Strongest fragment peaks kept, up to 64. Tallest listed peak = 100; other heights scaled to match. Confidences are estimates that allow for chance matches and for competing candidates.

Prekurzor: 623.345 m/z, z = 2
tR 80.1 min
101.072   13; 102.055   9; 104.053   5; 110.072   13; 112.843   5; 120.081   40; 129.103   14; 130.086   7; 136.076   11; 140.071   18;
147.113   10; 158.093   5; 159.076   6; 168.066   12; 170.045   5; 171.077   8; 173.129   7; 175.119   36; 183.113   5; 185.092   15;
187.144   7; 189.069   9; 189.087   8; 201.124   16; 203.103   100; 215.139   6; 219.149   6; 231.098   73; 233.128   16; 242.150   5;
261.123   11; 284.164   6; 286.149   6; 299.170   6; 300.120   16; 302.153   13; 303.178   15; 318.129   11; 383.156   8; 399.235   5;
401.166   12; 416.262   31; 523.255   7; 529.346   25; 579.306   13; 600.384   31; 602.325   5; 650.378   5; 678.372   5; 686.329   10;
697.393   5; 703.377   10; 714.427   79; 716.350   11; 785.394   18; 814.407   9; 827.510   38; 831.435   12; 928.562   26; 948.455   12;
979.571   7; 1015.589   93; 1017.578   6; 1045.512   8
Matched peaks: y1 +R = 175.119, y2 +Q = 303.178, y3 +L = 416.262, y4 +L = 529.346, y5 +A = 600.384, y6 +N = 714.427, y7 +L = 827.510, y8 +T = 928.562, y9 +S = 1015.589, b2 +TE = 231.098, b3 +S = 318.129, y1-NH3 = 158.093, y2-NH3 = 286.149, y3-NH3 = 399.235, y6-NH3 = 697.393, b3-H2O = 300.120, b4-H2O = 401.166, a2 = 203.103, int(ST-H2O) = 171.077, int(TL-CO) = 187.144, int(ST) = 189.087, int(TL) = 215.139, int(LQ) = 242.150, int(LNA) = 299.170, Q immonium = 101.072, E immonium = 102.055
Shortlist: {"TESTLNALLQR": 0.99}
Formula: C52H92N16O19
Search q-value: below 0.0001
Species: Homo sapiens
Precursor neutral mass: 1244.675 Da

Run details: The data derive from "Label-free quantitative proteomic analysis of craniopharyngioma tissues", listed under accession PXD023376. The sample was obtained from Homo sapiens. Sample conditions: material: tumor tissue; clinical group: adamantinomatous craniopharyngioma. The proteins had been digested by trypsin. Instrument = Q Exactive Plus; fragmentation = HCD.